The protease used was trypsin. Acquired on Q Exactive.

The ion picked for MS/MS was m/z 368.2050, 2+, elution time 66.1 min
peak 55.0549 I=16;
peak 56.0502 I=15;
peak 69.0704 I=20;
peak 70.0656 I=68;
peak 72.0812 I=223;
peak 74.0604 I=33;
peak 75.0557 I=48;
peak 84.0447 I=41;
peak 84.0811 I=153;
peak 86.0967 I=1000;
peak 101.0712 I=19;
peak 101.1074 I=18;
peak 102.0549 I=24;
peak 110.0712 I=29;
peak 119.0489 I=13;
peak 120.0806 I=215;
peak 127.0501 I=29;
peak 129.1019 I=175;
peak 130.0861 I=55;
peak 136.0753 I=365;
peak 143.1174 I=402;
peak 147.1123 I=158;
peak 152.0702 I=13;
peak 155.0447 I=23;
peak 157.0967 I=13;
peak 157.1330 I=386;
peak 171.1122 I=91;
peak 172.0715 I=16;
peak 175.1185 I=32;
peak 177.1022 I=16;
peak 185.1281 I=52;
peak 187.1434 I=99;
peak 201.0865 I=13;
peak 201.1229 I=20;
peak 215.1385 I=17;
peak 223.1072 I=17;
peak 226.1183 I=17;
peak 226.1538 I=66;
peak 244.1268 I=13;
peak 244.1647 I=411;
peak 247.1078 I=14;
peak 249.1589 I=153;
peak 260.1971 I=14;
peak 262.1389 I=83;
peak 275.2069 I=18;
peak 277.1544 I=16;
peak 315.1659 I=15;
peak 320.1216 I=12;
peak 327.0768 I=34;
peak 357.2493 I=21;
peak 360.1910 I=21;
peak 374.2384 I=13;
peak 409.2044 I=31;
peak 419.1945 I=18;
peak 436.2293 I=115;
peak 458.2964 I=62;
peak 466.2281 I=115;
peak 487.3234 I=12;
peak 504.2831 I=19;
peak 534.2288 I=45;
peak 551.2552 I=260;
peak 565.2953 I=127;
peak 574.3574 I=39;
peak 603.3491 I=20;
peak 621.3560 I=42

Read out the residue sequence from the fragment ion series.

From precursor m/z 368.2050 and charge 2+, the neutral mass comes to 734.395 Da.

y series, reading in from the C-terminus, initial value water plus a proton (19.018):
y1 147.1123: +128.0945 = K
y2 262.1389: +115.0266 = D
y3 409.2044: +147.0655 = F
y4 466.2281: +57.0237 = G
y5 565.2953: +99.0672 = V
Subtracting the last y ion from MH+: 170.11 = a gap (could be A + V, or G + L/I, in either order)

From these steps alone: {170.11}VGFDK.

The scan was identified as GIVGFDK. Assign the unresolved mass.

- GI: calculated 170.106, observed 170.11
Its calculated mass is 734.396 Da, and the precursor gives 734.395.

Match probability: 99%
Ion assignments:
72.08: V immonium
84.08: K-NH3 immonium
86.10: L/I immonium
101.11: K immonium
120.08: F immonium
129.10: y1-H2O
130.09: y1-NH3
143.12: a2
147.11: y1
157.10: int(VG)
171.11: b2
244.13: y2-H2O
262.14: y2
320.12: int(GFD)
409.20: y3
419.19: int(VGFD)
466.23: y4
565.30: y5